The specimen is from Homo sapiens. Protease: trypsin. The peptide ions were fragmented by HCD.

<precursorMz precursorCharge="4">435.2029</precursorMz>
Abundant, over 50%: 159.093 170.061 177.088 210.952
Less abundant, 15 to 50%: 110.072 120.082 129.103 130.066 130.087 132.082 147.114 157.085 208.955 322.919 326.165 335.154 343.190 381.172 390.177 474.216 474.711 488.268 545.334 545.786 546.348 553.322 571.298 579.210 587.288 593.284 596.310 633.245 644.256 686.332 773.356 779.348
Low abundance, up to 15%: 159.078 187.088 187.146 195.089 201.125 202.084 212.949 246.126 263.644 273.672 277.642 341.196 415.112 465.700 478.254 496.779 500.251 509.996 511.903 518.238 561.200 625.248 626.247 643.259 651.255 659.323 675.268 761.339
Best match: WRVEN[+0.9840]SWGEDHGHK, 99%
Modified residues: deamidation on N5 | Chemical formula: C76H104N24O24 | Monoisotopic mass: 1736.7655 Da | Precursor mass error: +9.7 ppm | Explained intensity: 37% | Species: Homo sapiens | Observed mass: 1736.782 Da | Residues the ladder does not order: W1-R2, V3-E4, G8-E9, G12-H13
Peak annotations: y1+ = 147.114, y3+ = 341.196, y4+ = 478.254, y5+ = 593.284, y7+ = 779.348, y7++ = 390.177, b2+ = 343.190, b4+ = 571.298, b5+ = 686.332, b6+ = 773.356, y1-H2O+ = 129.103, y1-NH3+ = 130.087, y7-H2O+ = 761.339, y7-H2O++ = 381.172, y8-H2O++ = 474.216, y8-NH3++ = 474.711, b2-NH3+ = 326.165, b4-NH3++ = 277.642, b5-NH3++ = 335.154, int RVEN[+0.9840] = 500.251, Imm-H = 110.072, Imm-W = 159.093